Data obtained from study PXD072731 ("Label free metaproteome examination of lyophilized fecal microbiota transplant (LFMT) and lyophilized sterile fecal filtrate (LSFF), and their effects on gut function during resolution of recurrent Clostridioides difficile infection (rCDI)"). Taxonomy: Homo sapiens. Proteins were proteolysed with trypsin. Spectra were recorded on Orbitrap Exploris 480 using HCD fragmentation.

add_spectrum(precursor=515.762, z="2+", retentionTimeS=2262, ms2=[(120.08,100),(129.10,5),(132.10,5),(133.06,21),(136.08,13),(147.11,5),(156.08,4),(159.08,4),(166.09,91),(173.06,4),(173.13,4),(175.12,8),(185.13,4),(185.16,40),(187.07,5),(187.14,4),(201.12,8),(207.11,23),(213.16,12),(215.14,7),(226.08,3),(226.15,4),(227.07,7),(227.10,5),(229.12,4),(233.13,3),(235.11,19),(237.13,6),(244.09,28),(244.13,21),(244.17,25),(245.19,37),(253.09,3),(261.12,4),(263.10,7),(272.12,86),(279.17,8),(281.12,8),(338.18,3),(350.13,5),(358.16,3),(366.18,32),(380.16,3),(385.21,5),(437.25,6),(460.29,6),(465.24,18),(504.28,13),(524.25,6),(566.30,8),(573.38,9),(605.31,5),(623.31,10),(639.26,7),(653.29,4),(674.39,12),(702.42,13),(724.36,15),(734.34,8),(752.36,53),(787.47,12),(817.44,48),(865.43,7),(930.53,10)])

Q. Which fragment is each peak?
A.
* 120.08 = imm(F)
* 166.09 = y1
* 201.12 = a2
* 229.12 = b2
* 233.13 = b4++
* 279.17 = y2
* 338.18 = a3
* 366.18 = b3
* 437.25 = a4
* 465.24 = b4
* 566.30 = b5
* 605.31 = b6-H2O
* 623.31 = b6
* 724.36 = a7
* 734.34 = b7-H2O
* 752.36 = b7
* 865.43 = b8

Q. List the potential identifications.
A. IDHVTGEIF 99%

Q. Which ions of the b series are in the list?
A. b2, b3, b4, b5, b6, b7 and b8.

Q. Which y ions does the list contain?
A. y1 and y2.

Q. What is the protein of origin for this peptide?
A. Cadherin-17 (CDH17, Q12864), residues 612 to 620.

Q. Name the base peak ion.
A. What appears at m/z 120.08 is imm(F), namely the immonium ion of phenylalanine.